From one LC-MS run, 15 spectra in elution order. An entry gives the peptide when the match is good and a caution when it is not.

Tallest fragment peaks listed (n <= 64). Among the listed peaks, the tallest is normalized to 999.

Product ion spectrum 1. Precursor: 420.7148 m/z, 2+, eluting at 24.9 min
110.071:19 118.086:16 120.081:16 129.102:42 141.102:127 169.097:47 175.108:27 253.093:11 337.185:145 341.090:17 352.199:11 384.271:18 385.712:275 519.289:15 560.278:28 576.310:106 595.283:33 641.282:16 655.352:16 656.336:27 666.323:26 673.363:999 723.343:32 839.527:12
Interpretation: TIHDGAAGV, probable
Formula: C35H57N11O13 | Theoretical neutral mass: 839.4137 Da | Backbone bonds with an ion: 4 of 8 | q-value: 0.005 | Taxon: Homo sapiens | Residues the ladder does not order: T1-H3, D4-A6
Peak annotations: 110.071: imm. H | 118.086: y_1 | 175.108: y_2 | 352.199: b_3 | 595.283: b_6 | 666.323: b_7 | 723.343: b_8

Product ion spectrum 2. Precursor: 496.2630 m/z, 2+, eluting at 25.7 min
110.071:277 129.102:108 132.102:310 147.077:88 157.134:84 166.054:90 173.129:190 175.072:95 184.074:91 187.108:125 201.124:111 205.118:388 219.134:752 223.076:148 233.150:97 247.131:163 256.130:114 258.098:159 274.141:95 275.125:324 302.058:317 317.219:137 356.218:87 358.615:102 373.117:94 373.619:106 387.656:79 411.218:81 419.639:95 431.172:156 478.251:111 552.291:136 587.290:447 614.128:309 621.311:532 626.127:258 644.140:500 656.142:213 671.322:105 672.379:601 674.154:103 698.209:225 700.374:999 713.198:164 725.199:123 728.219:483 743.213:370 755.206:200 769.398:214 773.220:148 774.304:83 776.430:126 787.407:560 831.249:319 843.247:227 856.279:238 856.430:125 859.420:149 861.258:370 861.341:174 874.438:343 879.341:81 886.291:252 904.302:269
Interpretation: SQRSQISSV, secure
Formula: C39H70N14O16 | Theoretical neutral mass: 990.5094 Da | Backbone bonds with an ion: 5 of 8 | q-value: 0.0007 | Taxon: Homo sapiens | Residues the ladder does not order: S1-Q2, R3-Q5
Peak annotations: 187.108: y_2-H2O | 205.118: y_2 | 274.141: y_3-H2O | 587.290: b_5 | 672.379: a_6 | 700.374: b_6 | 769.398: b_7-H2O | 776.430: y_7 | 787.407: b_7 | 856.430: b_8-H2O | 874.438: b_8

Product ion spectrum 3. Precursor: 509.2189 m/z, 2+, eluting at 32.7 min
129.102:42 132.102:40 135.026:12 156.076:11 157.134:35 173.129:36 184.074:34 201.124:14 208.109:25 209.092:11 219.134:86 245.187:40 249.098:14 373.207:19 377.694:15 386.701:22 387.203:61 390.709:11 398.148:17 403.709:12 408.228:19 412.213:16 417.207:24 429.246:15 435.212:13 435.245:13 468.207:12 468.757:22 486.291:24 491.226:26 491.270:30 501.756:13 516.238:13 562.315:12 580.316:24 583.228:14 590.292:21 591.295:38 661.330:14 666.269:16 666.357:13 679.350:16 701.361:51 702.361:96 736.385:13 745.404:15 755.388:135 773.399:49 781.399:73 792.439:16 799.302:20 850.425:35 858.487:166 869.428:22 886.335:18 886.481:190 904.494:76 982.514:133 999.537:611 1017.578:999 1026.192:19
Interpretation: EHMANTDSI, probable
Formula: C40H64N12O17S | Theoretical neutral mass: 1016.4233 Da | Backbone bonds with an ion: 4 of 8 | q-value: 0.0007 | Taxon: Homo sapiens | Residues the ladder does not order: E1-M3, A4-N5, T6-D7
Peak annotations: 132.102: y_1 | 201.124: y_2-H2O | 219.134: y_2 | 249.098: b_2-H2O | 398.148: b_3 | 435.212: y_4 | 583.228: b_5 | 666.269: b_6-H2O | 799.302: b_7 | 886.335: b_8

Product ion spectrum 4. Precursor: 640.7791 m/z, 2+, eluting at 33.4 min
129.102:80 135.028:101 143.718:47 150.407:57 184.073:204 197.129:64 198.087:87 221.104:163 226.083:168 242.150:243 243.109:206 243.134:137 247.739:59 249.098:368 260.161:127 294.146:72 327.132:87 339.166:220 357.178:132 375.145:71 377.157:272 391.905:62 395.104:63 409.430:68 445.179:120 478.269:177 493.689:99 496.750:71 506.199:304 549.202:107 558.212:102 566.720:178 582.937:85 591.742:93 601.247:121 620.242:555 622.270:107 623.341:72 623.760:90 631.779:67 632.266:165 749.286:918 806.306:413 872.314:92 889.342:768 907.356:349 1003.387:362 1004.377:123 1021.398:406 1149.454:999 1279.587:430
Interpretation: [-17.0265]-QHQENEGTNQL, secure
Formula: C51H77N17O22 | Theoretical neutral mass: 1279.5429 Da | Backbone bonds with an ion: 9 of 10 | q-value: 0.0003 | Taxon: Homo sapiens | Residues the ladder does not order: Q1-H2
Peak annotations: 221.104: a_2 | 242.150: y_2-H2O | 243.109: internal NQ | 243.134: y_2-NH3 | 249.098: b_2 | 260.161: y_2 | 357.178: y_3-NH3 | 375.145: b_6(2+) | 377.157: b_3 | 445.179: b_8-H2O(2+) | 506.199: b_4 | 566.720: b_10-NH3(2+) | 620.242: b_5 | 631.779: precursor-H2O(2+) | 632.266: precursor-NH3(2+) | 749.286: b_6 | 806.306: b_7 | 889.342: b_8-H2O | 907.356: b_8 | 1003.387: b_9-H2O | 1004.377: b_9-NH3 | 1021.398: b_9 | 1149.454: b_10

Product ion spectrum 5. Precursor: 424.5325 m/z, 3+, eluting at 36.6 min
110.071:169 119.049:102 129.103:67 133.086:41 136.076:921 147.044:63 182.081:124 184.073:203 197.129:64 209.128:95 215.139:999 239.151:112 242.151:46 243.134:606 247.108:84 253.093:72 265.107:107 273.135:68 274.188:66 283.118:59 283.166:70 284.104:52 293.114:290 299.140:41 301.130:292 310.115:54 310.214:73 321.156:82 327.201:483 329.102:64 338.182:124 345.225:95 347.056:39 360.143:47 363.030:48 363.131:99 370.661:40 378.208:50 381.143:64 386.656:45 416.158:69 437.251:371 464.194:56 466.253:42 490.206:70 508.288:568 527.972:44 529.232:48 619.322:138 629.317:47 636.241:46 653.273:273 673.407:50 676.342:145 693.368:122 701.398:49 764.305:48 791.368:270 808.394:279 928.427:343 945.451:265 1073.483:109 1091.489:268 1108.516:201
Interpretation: YYHDGQAVRY, secure
Formula: C58H78N16O17 | Theoretical neutral mass: 1270.5731 Da | Backbone bonds with an ion: 9 of 9 | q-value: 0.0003 | Taxon: Homo sapiens | Residues the ladder does not order: none
Peak annotations: 110.071: imm. H | 136.076: imm. Y | 182.081: y_1 | 253.093: internal HD | 273.135: internal YH-CO | 299.140: a_2 | 301.130: internal YH | 310.115: internal HDG | 321.156: y_2-NH3 | 338.182: y_2 | 416.158: internal YHD | 437.251: y_3 | 464.194: b_3 | 508.288: y_4 | 619.322: y_5-NH3 | 636.241: b_5 | 676.342: y_6-NH3 | 693.368: y_6 | 764.305: b_6 | 791.368: y_7-NH3 | 808.394: y_7 | 928.427: y_8-NH3 | 945.451: y_8 | 1073.483: b_9-NH3 | 1091.489: y_9-NH3 | 1108.516: y_9

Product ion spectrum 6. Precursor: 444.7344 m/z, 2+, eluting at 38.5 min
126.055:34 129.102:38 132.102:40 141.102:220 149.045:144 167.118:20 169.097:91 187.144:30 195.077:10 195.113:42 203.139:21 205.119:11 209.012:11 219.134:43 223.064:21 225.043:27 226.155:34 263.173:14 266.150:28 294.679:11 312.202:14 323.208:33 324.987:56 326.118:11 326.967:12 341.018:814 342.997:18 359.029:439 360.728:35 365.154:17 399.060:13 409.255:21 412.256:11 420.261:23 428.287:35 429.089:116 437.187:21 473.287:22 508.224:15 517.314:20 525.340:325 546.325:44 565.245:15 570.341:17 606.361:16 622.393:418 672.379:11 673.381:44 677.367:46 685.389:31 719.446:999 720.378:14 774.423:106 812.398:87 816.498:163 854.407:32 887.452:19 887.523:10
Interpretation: NPMKAGASL, probable
Formula: C37H65N11O12S | Theoretical neutral mass: 887.4535 Da | Backbone bonds with an ion: 5 of 8 | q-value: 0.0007 | Taxon: Homo sapiens | Residues the ladder does not order: K4-A7
Peak annotations: 132.102: y_1 | 195.077: b_2-NH3 | 219.134: y_2 | 326.118: b_3-NH3 | 546.325: y_6 | 677.367: y_7 | 774.423: y_8
Apparently also in the isolation window: APPPPPKAL, charge 2, m/z 444.27; its peaks: 169.097: b_2 | 203.139: y_2 | 266.150: b_3 | 428.287: y_4 | 525.340: y_5 | 622.393: y_6 | 719.446: y_7 | 816.498: y_8

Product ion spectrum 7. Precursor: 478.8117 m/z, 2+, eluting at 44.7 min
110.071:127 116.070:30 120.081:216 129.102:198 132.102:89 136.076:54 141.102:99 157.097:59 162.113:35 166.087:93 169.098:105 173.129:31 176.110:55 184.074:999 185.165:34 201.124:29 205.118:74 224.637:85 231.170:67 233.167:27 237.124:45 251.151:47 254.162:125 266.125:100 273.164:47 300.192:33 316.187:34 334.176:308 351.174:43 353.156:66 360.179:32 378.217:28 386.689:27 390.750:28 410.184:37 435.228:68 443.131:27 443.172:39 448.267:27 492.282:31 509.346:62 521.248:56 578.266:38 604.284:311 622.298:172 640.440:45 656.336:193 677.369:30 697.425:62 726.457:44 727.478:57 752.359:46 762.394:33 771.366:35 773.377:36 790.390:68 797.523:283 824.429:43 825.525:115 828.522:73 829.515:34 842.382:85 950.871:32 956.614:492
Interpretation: KTSPKALVI, favoured or KKGLEGLVL, outside chance
The evidence is split between these peptides.
Peak annotations (first sequence): 132.102: y_1 | 231.170: y_2 | 640.440: y_6 | 726.457: b_7 | 727.478: y_7 | 797.523: a_8 | 825.525: b_8 | 828.522: y_8 | 956.614: precursor

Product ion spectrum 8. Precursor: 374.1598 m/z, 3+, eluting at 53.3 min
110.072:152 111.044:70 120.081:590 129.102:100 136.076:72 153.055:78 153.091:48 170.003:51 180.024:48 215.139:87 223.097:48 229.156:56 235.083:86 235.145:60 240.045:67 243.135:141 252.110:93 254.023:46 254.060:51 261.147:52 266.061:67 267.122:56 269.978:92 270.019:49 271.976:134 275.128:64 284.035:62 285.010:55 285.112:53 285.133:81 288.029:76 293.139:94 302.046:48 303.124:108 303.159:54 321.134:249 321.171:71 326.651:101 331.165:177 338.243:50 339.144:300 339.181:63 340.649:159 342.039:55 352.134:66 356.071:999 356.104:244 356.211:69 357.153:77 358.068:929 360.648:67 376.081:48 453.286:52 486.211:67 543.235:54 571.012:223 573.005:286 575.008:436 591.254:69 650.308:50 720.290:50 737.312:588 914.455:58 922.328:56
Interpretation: NHFSGHGMSF, probable
Formula: C49H65N15O14S | Theoretical neutral mass: 1119.4556 Da | Backbone bonds with an ion: 5 of 9 | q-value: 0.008 | Taxon: Homo sapiens | Residues the ladder does not order: N1-H2, F3-S4, M8-F10
Peak annotations: 110.072: imm. H | 120.081: imm. F | 235.083: b_2-NH3 | 252.110: b_2 | 339.144: internal SGHG | 340.649: b_6(2+) | 360.648: b_7-NH3(2+) | 486.211: b_4 | 543.235: b_5 | 720.290: b_7-NH3 | 737.312: b_7

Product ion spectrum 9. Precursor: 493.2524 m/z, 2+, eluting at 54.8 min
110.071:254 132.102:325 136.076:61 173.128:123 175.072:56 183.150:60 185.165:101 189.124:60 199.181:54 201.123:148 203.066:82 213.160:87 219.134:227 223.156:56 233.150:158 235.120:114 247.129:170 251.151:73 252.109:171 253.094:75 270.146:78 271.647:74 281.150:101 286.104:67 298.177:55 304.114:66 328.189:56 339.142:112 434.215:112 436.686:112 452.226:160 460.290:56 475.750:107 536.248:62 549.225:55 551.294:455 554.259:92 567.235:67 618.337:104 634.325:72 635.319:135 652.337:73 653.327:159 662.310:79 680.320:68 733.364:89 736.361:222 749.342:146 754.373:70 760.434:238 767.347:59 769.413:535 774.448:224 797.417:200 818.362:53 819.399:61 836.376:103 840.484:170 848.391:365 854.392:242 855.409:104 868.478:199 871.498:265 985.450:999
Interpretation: NHSLVTSDL, secure
Formula: C41H68N12O16 | Theoretical neutral mass: 984.4876 Da | Backbone bonds with an ion: 7 of 8 | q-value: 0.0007 | Taxon: Homo sapiens | Residues the ladder does not order: N1-H2
Peak annotations: 110.071: imm. H | 132.102: y_1 | 247.129: y_2 | 252.109: b_2 | 286.104: internal TSD-H2O | 304.114: internal TSD | 339.142: b_3 | 434.215: b_4-H2O | 452.226: b_4 | 551.294: b_5 | 634.325: b_6-H2O | 635.319: b_6-NH3 | 652.337: b_6

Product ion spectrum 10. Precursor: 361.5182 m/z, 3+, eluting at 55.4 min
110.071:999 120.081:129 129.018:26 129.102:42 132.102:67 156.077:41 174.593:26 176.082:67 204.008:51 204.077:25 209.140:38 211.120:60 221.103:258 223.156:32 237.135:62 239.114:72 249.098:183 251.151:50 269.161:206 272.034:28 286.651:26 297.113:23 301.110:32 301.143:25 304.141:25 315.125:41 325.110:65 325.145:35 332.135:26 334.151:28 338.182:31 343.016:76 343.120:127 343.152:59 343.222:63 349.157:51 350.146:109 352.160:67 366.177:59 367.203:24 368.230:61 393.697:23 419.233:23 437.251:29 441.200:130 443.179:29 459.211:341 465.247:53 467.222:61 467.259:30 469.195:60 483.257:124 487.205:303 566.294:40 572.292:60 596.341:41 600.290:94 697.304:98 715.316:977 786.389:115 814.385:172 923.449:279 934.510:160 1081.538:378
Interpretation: [-17.0265]-QHTHIDVHI, secure
Formula: C48H71N15O14 | Theoretical neutral mass: 1081.5305 Da | Backbone bonds with an ion: 7 of 8 | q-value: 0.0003 | Taxon: Homo sapiens | Residues the ladder does not order: Q1-H2
Peak annotations: 110.071: imm. H | 132.102: y_1 | 209.140: internal VH-CO | 211.120: internal HT-CO | 221.103: a_2 | 237.135: internal VH | 239.114: internal HT | 249.098: b_2 | 251.151: y_2-H2O | 269.161: y_2 | 332.135: b_3-H2O | 349.157: b_6-H2O(2+) | 350.146: b_3 | 352.160: internal DVH | 366.177: internal HID | 367.203: y_6(2+) | 368.230: y_3 | 459.211: a_4 | 465.247: y_4-H2O | 467.222: b_8-H2O(2+) | 469.195: b_4-H2O | 483.257: y_4 | 487.205: b_4 | 572.292: a_5 | 596.341: y_5 | 600.290: b_5 | 697.304: b_6-H2O | 715.316: b_6 | 786.389: a_7 | 814.385: b_7

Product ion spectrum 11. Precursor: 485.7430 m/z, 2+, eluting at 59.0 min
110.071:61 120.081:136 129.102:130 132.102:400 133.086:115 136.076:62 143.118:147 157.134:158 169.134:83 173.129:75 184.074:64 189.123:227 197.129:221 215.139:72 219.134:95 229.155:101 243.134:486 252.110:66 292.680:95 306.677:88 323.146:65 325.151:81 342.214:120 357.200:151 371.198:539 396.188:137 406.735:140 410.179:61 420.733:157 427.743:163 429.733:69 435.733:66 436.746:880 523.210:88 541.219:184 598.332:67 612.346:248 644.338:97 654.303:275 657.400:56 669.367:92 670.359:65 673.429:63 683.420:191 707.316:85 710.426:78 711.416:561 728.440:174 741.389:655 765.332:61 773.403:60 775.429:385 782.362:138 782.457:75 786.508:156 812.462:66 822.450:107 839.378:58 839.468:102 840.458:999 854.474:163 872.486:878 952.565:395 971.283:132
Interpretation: NHASMIQGI, probable
Formula: C40H67N13O13S | Theoretical neutral mass: 969.4702 Da | Backbone bonds with an ion: 7 of 8 | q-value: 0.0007 | Residues the ladder does not order: N1-H2
Peak annotations: 110.071: imm. H | 132.102: y_1 | 189.123: y_2 | 252.110: b_2 | 323.146: b_3 | 410.179: b_4 | 523.210: b_5-H2O | 541.219: b_5 | 654.303: b_6 | 765.332: b_7-NH3 | 782.362: b_7 | 839.378: b_8

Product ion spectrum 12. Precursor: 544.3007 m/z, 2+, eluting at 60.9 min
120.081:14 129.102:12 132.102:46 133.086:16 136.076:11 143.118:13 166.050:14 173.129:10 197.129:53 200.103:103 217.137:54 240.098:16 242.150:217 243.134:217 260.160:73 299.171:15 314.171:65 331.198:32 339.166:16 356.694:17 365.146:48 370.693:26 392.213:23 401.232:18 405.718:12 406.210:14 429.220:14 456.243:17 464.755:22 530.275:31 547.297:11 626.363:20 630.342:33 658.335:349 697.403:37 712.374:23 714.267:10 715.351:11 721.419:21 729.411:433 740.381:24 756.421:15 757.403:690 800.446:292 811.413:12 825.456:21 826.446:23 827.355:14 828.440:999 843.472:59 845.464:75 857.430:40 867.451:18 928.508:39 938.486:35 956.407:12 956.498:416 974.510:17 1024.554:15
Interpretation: MLREQVAQL, secure
Formula: C46H82N14O14S | Theoretical neutral mass: 1086.5856 Da | Backbone bonds with an ion: 7 of 8 | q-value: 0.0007 | Taxon: Homo sapiens | Residues the ladder does not order: M1-L2
Peak annotations: 132.102: y_1 | 200.103: internal AQ | 217.137: a_2 | 242.150: y_2-H2O | 243.134: y_2-NH3 | 260.160: y_2 | 299.171: internal QVA | 314.171: y_3-NH3 | 331.198: y_3 | 370.693: b_6-NH3(2+) | 401.232: b_3 | 405.718: b_7-H2O(2+) | 406.210: b_7-NH3(2+) | 530.275: b_4 | 630.342: a_5 | 658.335: b_5 | 729.411: a_6 | 740.381: b_6-NH3 | 757.403: b_6 | 800.446: a_7 | 811.413: b_7-NH3 | 825.456: y_7-H2O | 826.446: y_7-NH3 | 828.440: b_7 | 843.472: y_7 | 928.508: a_8 | 938.486: b_8-H2O | 956.498: b_8

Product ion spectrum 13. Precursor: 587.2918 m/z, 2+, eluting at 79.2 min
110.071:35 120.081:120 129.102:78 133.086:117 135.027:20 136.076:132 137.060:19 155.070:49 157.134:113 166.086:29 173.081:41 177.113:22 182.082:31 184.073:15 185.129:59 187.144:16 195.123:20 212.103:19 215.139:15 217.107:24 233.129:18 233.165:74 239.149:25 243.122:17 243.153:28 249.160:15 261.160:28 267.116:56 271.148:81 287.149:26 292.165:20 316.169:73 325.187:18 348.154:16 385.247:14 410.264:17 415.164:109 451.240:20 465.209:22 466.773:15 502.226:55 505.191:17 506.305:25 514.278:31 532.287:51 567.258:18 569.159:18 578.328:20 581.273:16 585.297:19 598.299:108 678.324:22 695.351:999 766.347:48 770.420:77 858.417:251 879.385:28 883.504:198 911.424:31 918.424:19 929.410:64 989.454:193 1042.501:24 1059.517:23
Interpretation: ALMYPPYRY, secure
Formula: C57H80N12O13S | Theoretical neutral mass: 1172.5689 Da | Backbone bonds with an ion: 5 of 8 | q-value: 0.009 | Residues the ladder does not order: A1-L2, P6-R8
Peak annotations: 136.076: imm. Y | 157.134: a_2 | 182.082: y_1 | 185.129: b_2 | 316.169: b_3 | 514.278: internal PPYR | 581.273: y_4-NH3 | 598.299: y_4 | 678.324: y_5-NH3 | 695.351: y_5 | 858.417: y_6 | 989.454: y_7

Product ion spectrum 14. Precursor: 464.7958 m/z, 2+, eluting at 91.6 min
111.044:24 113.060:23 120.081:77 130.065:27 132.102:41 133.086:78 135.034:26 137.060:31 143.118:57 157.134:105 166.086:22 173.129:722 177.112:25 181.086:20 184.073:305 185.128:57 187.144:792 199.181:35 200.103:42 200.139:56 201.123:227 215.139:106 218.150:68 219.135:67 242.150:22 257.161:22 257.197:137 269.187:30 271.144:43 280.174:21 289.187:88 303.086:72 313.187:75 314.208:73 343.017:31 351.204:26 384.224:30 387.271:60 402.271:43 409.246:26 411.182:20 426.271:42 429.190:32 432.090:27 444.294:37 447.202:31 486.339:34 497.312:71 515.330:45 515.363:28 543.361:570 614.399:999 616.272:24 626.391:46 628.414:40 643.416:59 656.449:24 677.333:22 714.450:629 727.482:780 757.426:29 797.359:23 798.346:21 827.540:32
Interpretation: TLAQLLAKA, secure
Formula: C42H77N11O12 | Theoretical neutral mass: 927.5753 Da | Backbone bonds with an ion: 6 of 8 | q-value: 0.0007 | Taxon: Homo sapiens | Residues the ladder does not order: Q4-L5, K8-A9
Peak annotations: 187.144: a_2 | 200.139: y_2-H2O | 201.123: y_2-NH3 | 215.139: b_2 | 218.150: y_2 | 289.187: y_3 | 313.187: internal LAQ | 402.271: y_4 | 426.271: internal LAQL | 626.391: y_6-NH3 | 643.416: y_6 | 714.450: y_7 | 827.540: y_8

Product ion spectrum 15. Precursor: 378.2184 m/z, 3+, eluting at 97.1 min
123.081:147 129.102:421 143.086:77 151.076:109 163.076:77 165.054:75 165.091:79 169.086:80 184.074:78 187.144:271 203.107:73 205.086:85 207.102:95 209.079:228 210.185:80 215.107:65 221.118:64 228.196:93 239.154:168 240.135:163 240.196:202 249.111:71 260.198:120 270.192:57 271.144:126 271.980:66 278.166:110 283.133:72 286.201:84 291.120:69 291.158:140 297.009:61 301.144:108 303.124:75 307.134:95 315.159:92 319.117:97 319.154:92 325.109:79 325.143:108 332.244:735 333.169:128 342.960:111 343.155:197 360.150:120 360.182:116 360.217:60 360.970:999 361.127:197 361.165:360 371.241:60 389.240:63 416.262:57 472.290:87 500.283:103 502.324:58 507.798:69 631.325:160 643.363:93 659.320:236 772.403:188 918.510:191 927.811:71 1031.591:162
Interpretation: TLREMLEKL, probable
Formula: C49H89N13O15S | Theoretical neutral mass: 1131.6322 Da | Backbone bonds with an ion: 7 of 8 | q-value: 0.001 | Taxon: Homo sapiens | Residues the ladder does not order: K8-L9
Peak annotations: 187.144: a_2 | 260.198: y_2 | 371.241: b_3 | 389.240: y_3 | 472.290: a_4 | 500.283: b_4 | 502.324: y_4 | 631.325: b_5 | 918.510: y_7 | 1031.591: y_8

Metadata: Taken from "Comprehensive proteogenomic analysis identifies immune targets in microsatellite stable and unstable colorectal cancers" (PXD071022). The material is from Homo sapiens. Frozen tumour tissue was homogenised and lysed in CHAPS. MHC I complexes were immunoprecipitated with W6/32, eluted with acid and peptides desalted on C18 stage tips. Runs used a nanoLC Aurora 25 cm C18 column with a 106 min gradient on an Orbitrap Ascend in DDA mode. Sample details: material: primary tumor tissue (colon); clinical group: colorectal adenocarcinoma; extract: HLA class I peptides (W6/32 immunoprecipitation). Digestion enzyme: none used. Recorded on Orbitrap Ascend.